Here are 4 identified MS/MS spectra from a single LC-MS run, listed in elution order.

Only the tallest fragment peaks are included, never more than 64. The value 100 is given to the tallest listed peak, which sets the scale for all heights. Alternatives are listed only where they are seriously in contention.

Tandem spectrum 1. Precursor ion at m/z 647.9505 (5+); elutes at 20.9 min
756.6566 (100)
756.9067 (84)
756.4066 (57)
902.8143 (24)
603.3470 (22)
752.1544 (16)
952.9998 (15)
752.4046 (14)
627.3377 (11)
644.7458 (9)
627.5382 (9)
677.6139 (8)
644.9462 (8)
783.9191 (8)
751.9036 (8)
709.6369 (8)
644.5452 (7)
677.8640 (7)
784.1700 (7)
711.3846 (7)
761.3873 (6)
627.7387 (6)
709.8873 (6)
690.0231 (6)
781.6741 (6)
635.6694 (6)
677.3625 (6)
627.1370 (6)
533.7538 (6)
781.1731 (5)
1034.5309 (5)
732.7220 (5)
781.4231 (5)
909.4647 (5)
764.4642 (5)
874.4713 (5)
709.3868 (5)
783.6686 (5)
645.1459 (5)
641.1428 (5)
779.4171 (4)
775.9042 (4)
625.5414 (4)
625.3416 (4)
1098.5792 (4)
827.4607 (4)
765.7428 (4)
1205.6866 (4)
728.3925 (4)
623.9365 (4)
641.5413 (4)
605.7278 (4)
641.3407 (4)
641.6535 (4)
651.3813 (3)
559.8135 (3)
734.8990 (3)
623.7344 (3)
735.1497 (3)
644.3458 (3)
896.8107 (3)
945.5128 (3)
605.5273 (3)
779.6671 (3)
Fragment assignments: {"y5": 651.38, "y6": 764.46, "y10": 1205.69, "y10 2+": 603.35, "y12 2+": 711.38, "y13 2+": 775.90, "y16 2+": 953.00, "y16 3+": 635.67, "y17 2+": 1034.53, "y17 3+": 690.02, "y18 2+": 1098.58, "y18 3+": 732.72, "y19 3+": 765.74, "y23 3+": 902.81, "y24 3+": 945.51, "b14 2+": 779.42, "prec-H2O 5+": 644.35, "prec-NH3 5+": 644.55, "prec-NH3 5+ isotope": 644.75, "prec-NH3 5+ 2nd isotope": 644.95, "prec-NH3 5+ 3rd isotope": 645.15}
Best hit: NVSTKPSNIVKYPEKESEPSEKIQKFTK (confidence 90%)
Formula: C144H235N37O47 | Mass error: +0.8 ppm | Protein's organism: Homo sapiens | Order taken from the database: N1-T4, P6-I9, P13-E14, S17-E18, P19-K22, Q24-K28

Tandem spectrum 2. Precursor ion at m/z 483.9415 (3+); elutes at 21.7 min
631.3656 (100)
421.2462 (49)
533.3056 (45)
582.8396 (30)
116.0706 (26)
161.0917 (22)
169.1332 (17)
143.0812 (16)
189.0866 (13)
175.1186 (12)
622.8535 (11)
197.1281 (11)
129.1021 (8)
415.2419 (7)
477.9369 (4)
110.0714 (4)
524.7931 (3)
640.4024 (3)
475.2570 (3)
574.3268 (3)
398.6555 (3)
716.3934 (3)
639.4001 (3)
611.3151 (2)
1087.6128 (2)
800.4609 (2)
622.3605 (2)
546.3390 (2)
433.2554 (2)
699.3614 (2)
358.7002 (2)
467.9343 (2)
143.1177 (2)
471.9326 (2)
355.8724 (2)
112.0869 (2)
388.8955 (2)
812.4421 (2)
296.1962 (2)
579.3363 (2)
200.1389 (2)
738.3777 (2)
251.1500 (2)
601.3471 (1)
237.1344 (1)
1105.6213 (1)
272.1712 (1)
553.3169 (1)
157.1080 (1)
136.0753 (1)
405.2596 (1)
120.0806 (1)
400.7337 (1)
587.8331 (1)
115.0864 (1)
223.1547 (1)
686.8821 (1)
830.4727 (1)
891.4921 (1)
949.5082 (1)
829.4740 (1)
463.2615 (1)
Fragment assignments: {"y1": 175.12, "y4": 579.34, "y5": 716.39, "y5 2+": 358.70, "y6": 829.47, "y6 2+": 415.24, "y8 2+": 533.31, "y9 2+": 582.84, "y9 3+": 388.90, "y10 2+": 631.37, "y10 3+": 421.25, "b2": 189.09, "y1-H2O": 157.11, "y5-NH3": 699.36, "y7-NH3": 949.51, "y7-NH3 2+": 475.26, "y8-NH3 2+": 524.79, "y9-NH3 2+": 574.33, "y10-H2O 2+": 622.36, "y10-NH3 2+": 622.85, "a2": 161.09, "prec-H2O 3+": 477.94, "int. PV-CO": 169.13, "int. PV": 197.13, "int. HL-CO": 223.15, "int. VH": 237.13, "int. HL": 251.15, "int. PVV": 296.20, "int. PVVH": 433.26, "int. PVVHL": 546.34, "imm. H": 110.07, "imm. R-NH3": 112.09, "imm. F": 120.08, "y6 isotope": 830.47}
Best hit: STPVVHLHFTRR (confidence 99%)
Formula: C65H104N22O16 | Mass error: +1.8 ppm | Protein's organism: Homo sapiens | Order taken from the database: S1-T2, V5-H6, F9-R11

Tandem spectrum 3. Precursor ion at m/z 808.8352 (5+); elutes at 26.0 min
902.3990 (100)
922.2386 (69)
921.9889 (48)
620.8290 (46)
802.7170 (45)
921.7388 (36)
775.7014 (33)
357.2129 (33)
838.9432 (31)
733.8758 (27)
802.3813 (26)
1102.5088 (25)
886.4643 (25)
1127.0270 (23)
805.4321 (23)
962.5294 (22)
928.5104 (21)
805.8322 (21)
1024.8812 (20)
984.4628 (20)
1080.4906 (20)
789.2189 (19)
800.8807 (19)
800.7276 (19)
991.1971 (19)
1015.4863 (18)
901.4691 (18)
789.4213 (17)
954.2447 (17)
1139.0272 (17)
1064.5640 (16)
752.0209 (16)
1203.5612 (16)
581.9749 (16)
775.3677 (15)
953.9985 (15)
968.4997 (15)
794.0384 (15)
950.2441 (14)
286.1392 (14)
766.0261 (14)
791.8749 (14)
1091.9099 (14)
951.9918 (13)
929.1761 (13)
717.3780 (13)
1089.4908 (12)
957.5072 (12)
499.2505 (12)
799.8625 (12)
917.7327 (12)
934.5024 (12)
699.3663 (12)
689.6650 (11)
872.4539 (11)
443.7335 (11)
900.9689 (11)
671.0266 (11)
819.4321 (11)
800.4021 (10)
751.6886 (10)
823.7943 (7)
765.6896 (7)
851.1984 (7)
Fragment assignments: {"y8": 886.46, "y8 2+": 443.73, "y11 2+": 620.83, "y13 2+": 733.88, "y15 2+": 838.94, "y17 2+": 951.99, "y19 2+": 1064.56, "y25 3+": 928.51, "y27 3+": 991.20, "y28 3+": 1024.88, "b3": 357.21, "b9": 968.50, "y9-H2O 2+": 499.25, "prec-NH3 5+": 805.43}
Best hit: VKEPSVQEATSTSDILKVPKPEPIPEPKEPSPEKNSK (confidence 90%)
Formula: C178H295N45O61 | Mass error: +0.8 ppm | Protein's organism: Homo sapiens | Order taken from the database: V1-E3, P4-A9, S11-T12, S13-V18, P19-K20, P21-E22, P23-I24, P25-E26, P27-E29, P30-K37

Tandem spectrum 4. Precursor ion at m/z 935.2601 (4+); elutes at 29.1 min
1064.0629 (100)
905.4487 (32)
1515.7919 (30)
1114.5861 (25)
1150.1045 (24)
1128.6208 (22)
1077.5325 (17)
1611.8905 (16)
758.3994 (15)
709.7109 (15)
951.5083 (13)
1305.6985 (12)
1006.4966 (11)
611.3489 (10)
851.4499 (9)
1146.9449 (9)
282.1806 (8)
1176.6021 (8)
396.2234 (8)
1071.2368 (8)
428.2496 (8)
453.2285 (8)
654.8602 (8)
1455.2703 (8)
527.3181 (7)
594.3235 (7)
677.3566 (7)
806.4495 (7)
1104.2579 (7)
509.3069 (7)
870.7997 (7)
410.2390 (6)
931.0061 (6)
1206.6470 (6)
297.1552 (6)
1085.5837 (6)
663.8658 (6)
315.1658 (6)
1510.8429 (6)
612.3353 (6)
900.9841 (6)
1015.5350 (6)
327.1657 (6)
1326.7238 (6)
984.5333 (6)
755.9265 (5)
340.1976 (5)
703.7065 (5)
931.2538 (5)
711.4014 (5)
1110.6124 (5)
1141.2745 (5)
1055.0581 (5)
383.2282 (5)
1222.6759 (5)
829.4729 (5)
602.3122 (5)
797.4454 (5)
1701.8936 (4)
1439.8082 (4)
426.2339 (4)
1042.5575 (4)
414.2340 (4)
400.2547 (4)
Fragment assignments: {"y6": 677.36, "y8": 905.45, "y8 2+": 453.23, "y9": 1006.50, "y10": 1077.53, "y11": 1176.60, "y14": 1515.79, "y14 2+": 758.40, "y16": 1701.89, "y16 2+": 851.45, "y17 2+": 900.98, "y18 2+": 951.51, "y19 2+": 1015.54, "y20 2+": 1064.06, "y20 3+": 709.71, "y21 2+": 1114.59, "y22 2+": 1150.10, "y23 2+": 1206.65, "y25 2+": 1305.70, "y25 3+": 870.80, "y28 2+": 1455.27, "y31 3+": 1071.24, "y32 3+": 1104.26, "y34 3+": 1146.94, "b5": 428.25, "b6": 527.32, "b9": 829.47, "b12": 1128.62, "b14": 1326.72, "b14 2+": 663.87, "b15": 1439.81, "b16": 1510.84, "b16 2+": 755.93, "b17": 1611.89, "b17 2+": 806.45, "y20-H2O 2+": 1055.06, "b3-H2O": 282.18, "b5-H2O": 410.24, "b6-H2O": 509.31, "b12-H2O": 1110.61, "b14-H2O 2+": 654.86, "b15-H2O 2+": 711.40, "b17-H2O 2+": 797.45, "a5": 400.25, "prec-NH3 4+": 931.01, "int. SVGA": 315.17, "int. TPQ": 327.17, "int. PNK": 340.20, "int. PTIA": 383.23, "int. SKPT": 414.23, "int. PQTV": 426.23, "int. PNKVAT": 611.35, "int. PQTVSV": 612.34, "prec-NH3 4+ isotope": 931.25}
Best hit: LSVGAVSSKPTTPTIATPQTVSVPNKVATPMSVTSQR (confidence 99%)
Formula: C161H277N45O54S | Mass error: +2.1 ppm | Protein's organism: Homo sapiens | Order taken from the database: L1-V3, G4-A5, S7-K9, P10-T12, P13-T14, S22-V23, P24-K26, P30-M31, S32-R37

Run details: Sampled organism(s): Homo sapiens. Sample details: strain: HEK293T; material: cells. The protease used was trypsin. MS/MS fragmentation: HCD.